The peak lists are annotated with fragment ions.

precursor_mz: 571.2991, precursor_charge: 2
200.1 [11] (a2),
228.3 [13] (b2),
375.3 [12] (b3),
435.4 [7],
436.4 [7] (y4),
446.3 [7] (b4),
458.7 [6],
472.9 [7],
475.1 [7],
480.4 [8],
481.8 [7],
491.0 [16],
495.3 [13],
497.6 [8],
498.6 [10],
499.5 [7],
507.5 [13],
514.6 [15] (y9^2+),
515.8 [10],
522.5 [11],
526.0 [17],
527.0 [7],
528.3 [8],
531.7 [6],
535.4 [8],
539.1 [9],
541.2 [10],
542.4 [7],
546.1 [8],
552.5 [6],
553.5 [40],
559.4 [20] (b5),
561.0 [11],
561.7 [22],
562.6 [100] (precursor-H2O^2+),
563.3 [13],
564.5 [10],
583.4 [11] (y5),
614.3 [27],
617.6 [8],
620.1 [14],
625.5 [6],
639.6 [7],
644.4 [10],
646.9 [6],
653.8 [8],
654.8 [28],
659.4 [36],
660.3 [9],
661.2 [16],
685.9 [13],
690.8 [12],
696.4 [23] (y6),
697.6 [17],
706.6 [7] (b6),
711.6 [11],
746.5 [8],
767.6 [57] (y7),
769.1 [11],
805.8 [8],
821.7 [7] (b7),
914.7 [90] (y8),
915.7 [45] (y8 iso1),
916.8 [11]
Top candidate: NLFALFDSSK
Est. probability: 99%
Alternative assignments: none close
Backbone bonds with an ion: 7 of 9
From protein: EF-hand domain-containing protein (SELMODRAFT_118883, D8SKC6)
Position in protein: 69-78
Protein's organism: Selaginella moellendorffii

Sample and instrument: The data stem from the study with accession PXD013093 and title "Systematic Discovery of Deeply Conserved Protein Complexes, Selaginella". In terms of species, the sample is from Selaginella moellendorffii. The sample: run type: fraction series; material: green tissue; extract: native protein extract, size exclusion chromatography; fraction: SEC fraction 12. Protein digestion was performed with trypsin. The mass spectrometer was Orbitrap Fusion Lumos. Fragment m/z values are accurate only to about 0.5.